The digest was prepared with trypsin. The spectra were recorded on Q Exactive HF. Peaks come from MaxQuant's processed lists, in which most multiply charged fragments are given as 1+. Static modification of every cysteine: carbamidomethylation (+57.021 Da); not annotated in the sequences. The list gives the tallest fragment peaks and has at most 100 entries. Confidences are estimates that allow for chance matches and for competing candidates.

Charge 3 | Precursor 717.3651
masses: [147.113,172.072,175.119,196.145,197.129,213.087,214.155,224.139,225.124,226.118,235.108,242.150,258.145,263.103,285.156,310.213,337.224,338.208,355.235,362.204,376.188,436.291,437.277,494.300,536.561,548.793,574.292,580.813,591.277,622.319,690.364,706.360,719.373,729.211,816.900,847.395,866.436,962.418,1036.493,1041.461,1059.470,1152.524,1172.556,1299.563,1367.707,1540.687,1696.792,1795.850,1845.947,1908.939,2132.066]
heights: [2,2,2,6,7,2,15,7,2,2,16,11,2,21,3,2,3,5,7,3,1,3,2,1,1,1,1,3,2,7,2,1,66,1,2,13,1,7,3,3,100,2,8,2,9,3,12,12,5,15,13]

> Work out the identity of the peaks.
147.113 -> y1+, 362.204 -> y3+, 622.319 -> y5+, 719.373 -> y6+, 1036.493 -> y9+, 1540.687 -> y13+, 1696.792 -> y15+, 1795.850 -> y16+, 1908.939 -> y17+, 242.150 -> b2+, 355.235 -> b3+, 258.145 -> y2-NH3+, 224.139 -> b2-H2O+, 225.124 -> b2-NH3+, 337.224 -> b3-H2O+, 338.208 -> b3-NH3+, 436.291 -> b4-H2O+, 437.277 -> b4-NH3+, 494.300 -> b5-NH3+, 548.793 -> b10-H2O++, 214.155 -> a2+

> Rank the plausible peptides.
QLIVGVNKM[Oxidation]DSTEPPYSQK (99%)

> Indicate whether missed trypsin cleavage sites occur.
Number missed: 1, directly after K8.